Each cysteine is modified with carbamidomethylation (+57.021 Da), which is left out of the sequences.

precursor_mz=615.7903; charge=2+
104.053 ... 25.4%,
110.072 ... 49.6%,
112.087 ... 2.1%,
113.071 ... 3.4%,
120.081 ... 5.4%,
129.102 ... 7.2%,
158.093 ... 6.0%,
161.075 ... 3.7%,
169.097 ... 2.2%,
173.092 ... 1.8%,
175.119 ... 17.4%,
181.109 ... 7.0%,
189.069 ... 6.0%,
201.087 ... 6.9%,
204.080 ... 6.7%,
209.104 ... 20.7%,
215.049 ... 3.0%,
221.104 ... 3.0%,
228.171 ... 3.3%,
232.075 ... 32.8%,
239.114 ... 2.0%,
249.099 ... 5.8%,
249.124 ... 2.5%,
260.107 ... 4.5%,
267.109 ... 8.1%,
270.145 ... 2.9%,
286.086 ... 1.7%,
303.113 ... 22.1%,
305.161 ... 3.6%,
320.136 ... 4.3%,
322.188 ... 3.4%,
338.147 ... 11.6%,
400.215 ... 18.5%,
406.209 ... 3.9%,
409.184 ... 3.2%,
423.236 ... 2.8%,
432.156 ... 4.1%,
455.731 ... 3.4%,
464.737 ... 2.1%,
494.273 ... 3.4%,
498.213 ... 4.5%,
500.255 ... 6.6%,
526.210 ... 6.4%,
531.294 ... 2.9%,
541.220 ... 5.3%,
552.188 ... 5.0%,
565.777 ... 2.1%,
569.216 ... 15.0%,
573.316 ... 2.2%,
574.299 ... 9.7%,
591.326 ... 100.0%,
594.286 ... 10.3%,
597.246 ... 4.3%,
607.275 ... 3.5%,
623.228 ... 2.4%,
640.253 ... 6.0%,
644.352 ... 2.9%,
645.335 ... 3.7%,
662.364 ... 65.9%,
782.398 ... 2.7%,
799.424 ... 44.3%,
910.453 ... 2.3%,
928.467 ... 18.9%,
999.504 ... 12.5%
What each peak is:
104.05  M immonium
110.07  H immonium
112.09  R-NH3 immonium
120.08  F immonium
158.09  y1-NH3
169.10  internal-AP
173.09  internal-AT
175.12  y1
181.11  internal-HA-CO
201.09  internal-AE
204.08  a2
209.10  internal-HA
232.08  b2
239.11  internal-EH-CO
249.10  internal-EH-H2O
249.12  internal-TF
267.11  internal-EH
270.15  internal-PAT
303.11  b3
305.16  y2-NH3
320.14  internal-AEH-H2O
322.19  y2
338.15  internal-AEH
400.22  y7 2+
406.21  y3-NH3
409.18  internal-AEHA
423.24  y3
432.16  b4
455.73  y8-H2O 2+
464.74  y8 2+
494.27  y4
500.26  y9 2+
541.22  a5
565.78  y10 2+
569.22  b5
573.32  y5-H2O
574.30  y5-NH3
591.33  y5
607.28  prec-NH3 2+
640.25  b6
644.35  y6-H2O
645.34  y6-NH3
662.36  y6
782.40  y7-NH3
799.42  y7
910.45  y8-H2O
928.47  y8
999.50  y9
Assignment: (+43.01)-GMAEHAPATFR - 99%
Modified residues: carbamylation on the N-terminus
Molecular formula: C52H79N17O16S
Share of listed intensity explained: 89%
Cleavages seen: 10 of 10
Measured neutral mass: 1229.566 Da
Order not fixed by the main ion series: none

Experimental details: The sample was sourced from Homo sapiens. Sample conditions: clinical group: histologically normal; time: adult; material: kidney; extract: basic reversed-phase peptide fractionation; method: basic reversed-phase fractionation, LTQ Orbitrap Velos; fraction: 14. Acquired with HCD fragmentation.